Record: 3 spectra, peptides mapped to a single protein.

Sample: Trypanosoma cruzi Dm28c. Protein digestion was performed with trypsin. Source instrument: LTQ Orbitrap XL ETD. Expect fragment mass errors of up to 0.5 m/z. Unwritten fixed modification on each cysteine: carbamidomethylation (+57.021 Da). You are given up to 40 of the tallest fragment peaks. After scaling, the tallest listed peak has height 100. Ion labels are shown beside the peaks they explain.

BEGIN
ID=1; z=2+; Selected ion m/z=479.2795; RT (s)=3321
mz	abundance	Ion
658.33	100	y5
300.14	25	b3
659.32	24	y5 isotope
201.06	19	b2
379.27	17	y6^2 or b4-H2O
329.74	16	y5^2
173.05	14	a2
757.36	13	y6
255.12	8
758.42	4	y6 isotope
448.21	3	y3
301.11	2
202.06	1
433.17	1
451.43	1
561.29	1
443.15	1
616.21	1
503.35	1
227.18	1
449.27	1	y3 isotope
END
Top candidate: SLVPLWSR (confidence 99%)

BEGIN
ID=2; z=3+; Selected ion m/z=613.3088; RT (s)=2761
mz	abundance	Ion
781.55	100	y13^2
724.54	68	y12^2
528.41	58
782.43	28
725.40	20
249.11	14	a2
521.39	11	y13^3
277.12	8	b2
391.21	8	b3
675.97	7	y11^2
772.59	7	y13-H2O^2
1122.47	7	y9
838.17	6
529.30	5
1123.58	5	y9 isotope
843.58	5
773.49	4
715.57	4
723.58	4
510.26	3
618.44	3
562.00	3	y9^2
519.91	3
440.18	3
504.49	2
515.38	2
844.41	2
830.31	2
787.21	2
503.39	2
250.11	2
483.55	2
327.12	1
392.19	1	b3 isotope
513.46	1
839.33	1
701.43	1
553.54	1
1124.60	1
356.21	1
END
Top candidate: YLNPDIPHTNSYYLK (confidence 99%)

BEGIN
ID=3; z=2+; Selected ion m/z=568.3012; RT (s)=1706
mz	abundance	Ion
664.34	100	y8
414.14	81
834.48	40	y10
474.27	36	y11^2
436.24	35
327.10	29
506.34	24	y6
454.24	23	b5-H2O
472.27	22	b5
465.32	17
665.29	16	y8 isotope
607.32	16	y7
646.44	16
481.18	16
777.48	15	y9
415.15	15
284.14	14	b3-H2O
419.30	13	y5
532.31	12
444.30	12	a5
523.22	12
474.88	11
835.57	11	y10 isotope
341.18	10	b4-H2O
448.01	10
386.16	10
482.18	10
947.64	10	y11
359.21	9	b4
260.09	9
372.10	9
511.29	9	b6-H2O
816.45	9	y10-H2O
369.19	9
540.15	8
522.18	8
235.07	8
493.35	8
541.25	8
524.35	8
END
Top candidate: STLGLGTSGGTGK (confidence 99%)

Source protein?
Mitochondrial carrier protein (TCDM_00031, V5BT68).

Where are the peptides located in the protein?
YLNPDIPHTNSYYLK (11-25), SLVPLWSR (181-188), STLGLGTSGGTGK (303-315).

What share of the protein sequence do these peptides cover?
Sequence coverage: 36/316 residues, 11%.